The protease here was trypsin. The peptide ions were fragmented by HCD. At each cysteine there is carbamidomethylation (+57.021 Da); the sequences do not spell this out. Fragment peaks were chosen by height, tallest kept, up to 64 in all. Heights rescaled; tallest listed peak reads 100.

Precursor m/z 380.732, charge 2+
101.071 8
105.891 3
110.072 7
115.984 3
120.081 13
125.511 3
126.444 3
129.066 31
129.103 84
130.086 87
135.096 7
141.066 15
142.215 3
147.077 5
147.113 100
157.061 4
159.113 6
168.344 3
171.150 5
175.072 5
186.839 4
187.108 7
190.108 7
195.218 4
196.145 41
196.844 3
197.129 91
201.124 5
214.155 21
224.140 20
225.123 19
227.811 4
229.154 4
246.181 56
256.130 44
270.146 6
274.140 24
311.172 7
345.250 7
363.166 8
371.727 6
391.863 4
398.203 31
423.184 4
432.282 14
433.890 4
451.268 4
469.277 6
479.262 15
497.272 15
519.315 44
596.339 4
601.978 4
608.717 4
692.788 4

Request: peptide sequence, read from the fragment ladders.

The precursor has m/z 380.732 and charge 2+, which gives a neutral mass of 759.449 Da.

In the y series, reading runs from the C-terminus and begins at water plus a proton (19.018):
y1 147.113: +128.095 = K
y2 246.181: +99.068 = V
y3 345.250: +99.069 = V
y4 432.282: +87.032 = S
y5 519.315: +87.033 = S
What is left from the last y ion to MH+: 241.14 = a gap, perhaps L/I + Q

Partial sequence: {241.14}SSVVK.

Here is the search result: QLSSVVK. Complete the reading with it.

The gap of 241.14 is QL, calculated 241.143.
Peptide mass: 759.449 Da (calculated).

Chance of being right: 99%
Peak annotations: y(1) at 147.113 | y(2) at 246.181 | y(3) at 345.250 | y(4) at 432.282 | y(5) at 519.315 | y(1)-H2O at 129.103 | y(1)-NH3 at 130.086 | y(2)-NH3 at 229.154 | b(2)-H2O at 224.140 | b(2)-NH3 at 225.123 | b(3)-H2O at 311.172 | b(4)-H2O at 398.203 | b(5)-H2O at 497.272 | b(6)-H2O at 596.339 | a(1) at 101.071 | a(2) at 214.155 | precursor-H2O++ at 371.727 | int SS-CO at 147.077 | int SS-H2O at 157.061 | int SV-CO at 159.113 | int SS at 175.072 | int SV at 187.108 | int LS at 201.124 | int SSV-H2O at 256.130 | int SSV at 274.140